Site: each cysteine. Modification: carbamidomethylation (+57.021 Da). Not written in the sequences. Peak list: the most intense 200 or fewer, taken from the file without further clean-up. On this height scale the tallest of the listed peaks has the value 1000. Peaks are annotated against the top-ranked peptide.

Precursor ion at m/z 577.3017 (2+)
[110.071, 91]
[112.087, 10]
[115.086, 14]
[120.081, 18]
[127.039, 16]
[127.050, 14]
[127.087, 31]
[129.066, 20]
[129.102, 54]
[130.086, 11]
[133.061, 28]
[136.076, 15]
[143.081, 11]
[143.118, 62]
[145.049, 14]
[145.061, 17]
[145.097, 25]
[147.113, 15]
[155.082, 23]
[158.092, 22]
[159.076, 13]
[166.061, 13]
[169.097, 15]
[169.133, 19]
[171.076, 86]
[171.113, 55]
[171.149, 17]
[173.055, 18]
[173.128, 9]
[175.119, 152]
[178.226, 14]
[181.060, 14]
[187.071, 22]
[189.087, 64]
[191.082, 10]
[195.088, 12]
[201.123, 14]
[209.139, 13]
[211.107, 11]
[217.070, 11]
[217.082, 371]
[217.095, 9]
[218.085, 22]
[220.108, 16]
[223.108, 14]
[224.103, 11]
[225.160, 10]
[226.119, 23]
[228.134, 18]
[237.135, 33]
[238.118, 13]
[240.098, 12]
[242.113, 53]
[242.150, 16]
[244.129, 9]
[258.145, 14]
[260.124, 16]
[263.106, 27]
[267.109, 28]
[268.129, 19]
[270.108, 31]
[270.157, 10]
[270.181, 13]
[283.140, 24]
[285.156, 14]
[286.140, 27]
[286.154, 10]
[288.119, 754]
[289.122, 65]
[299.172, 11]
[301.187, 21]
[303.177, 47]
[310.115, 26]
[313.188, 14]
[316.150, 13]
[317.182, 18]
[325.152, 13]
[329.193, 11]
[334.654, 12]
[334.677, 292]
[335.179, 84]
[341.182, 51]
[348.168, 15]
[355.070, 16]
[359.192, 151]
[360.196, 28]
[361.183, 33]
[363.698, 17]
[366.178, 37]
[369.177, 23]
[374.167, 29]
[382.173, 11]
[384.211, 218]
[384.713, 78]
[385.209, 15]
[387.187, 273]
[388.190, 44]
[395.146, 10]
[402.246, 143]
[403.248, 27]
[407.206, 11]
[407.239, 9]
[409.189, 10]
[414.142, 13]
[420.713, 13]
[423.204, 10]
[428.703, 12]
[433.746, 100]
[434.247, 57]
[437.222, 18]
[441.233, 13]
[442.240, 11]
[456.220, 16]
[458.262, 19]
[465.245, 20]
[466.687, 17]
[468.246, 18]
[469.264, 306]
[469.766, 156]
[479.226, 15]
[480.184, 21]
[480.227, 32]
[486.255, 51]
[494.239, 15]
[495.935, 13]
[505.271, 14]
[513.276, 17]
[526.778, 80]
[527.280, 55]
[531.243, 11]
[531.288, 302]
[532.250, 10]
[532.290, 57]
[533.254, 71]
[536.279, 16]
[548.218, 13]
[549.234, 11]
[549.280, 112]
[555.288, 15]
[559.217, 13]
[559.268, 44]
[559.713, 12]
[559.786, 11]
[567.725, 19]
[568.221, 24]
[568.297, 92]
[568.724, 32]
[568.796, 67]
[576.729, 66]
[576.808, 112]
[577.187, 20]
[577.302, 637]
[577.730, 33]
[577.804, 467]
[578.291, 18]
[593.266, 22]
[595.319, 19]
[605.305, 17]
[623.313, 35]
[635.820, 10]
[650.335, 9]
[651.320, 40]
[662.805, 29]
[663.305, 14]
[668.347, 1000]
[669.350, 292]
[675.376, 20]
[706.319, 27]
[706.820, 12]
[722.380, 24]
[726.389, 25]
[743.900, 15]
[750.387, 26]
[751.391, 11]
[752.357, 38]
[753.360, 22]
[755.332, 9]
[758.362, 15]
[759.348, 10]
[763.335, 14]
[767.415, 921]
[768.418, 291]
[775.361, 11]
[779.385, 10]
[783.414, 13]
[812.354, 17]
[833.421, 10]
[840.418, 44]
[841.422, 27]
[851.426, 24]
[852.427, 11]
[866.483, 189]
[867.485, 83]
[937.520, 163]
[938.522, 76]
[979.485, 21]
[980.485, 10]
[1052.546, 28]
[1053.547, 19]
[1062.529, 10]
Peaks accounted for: imm H (110.071), imm R-NH3 (112.087), internal-AV-CO (143.118), y1-NH3 (158.092), internal-DA-CO (159.076), internal-AV (171.113), y1 (175.119), internal-DA (187.071), a2 (189.087), internal-VH-CO (209.139), b2 (217.082), b2 isotope (218.085), internal-VQ (228.134), internal-VH (237.135), a3 (260.124), internal-HE (267.109), b3-H2O (270.108), internal-AVV (270.181), internal-DAV (286.140), y2-NH3 (286.154), b3 (288.119), b3 isotope (289.122), y2 (303.177), y5++ (334.677), y5++ isotope (335.179), internal-VHE-H2O (348.168), a4 (359.192), a4 isotope (360.196), internal-VHE (366.178), b4-H2O (369.177), y6++ (384.211), y6++ isotope (384.713), internal-DAVV (385.209), b4 (387.187), b4 isotope (388.190), y3 (402.246), y3 isotope (403.248), internal-AVVH (407.239), y7++ (433.746), y7++ isotope (434.247), a5 (458.262), internal-VVHE (465.245), b5-H2O (468.246), y8++ (469.264), y8++ isotope (469.766), b5 (486.255), internal-HEVQ (494.239), y4-H2O (513.276), y9++ (526.778), y9++ isotope (527.280), y4 (531.288), y4 isotope (532.290), precursor-H2O++ (568.297), precursor-H2O++ isotope (568.796), precursor++ (577.302), precursor++ isotope (577.804), a6 (595.319), b6-H2O (605.305), b6 (623.313), y5-H2O (650.335), y5-NH3 (651.320), y5 (668.347), y5 isotope (669.350), y6-NH3 (750.387), y6-NH3 isotope (751.391), b7 (752.357), b7 isotope (753.360), y6 (767.415), y6 isotope (768.418), b8-H2O (833.421), b8 (851.426), b8 isotope (852.427), y7 (866.483), y7 isotope (867.485), y8 (937.520), y8 isotope (938.522), b9 (979.485), b9 isotope (980.485), y9 (1052.546), y9 isotope (1053.547)
Candidate: TDAVVHEVQR
Assignment confidence: 99%
Runners-up: nothing close
Elemental formula: C48H80N16O17
Calculated monoisotopic mass: 1152.5887 Da
Mass error: +0.1 ppm
Intensity explained: 79%
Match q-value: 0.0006
Observed mass: 1152.589 Da
Termini: one end was not made by the enzyme
Order not fixed by the main ion series: none

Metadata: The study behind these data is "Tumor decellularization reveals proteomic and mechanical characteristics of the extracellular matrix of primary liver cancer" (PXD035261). The sample is from Homo sapiens. The study characterizes the extracellular matrix of primary liver cancers (hepatocellular carcinoma and cholangiocarcinoma) by decellularizing tumor and adjacent liver tissue and profiling the matrix proteome, alongside mechanical testing. Tumor and adjacent non-tumor matrix scaffolds from patients were analyzed by label-free proteomics, some with repeat injections. Proteolysis: trypsin. The mass spectrometer used was Orbitrap Fusion Lumos, with HCD as the fragmentation method.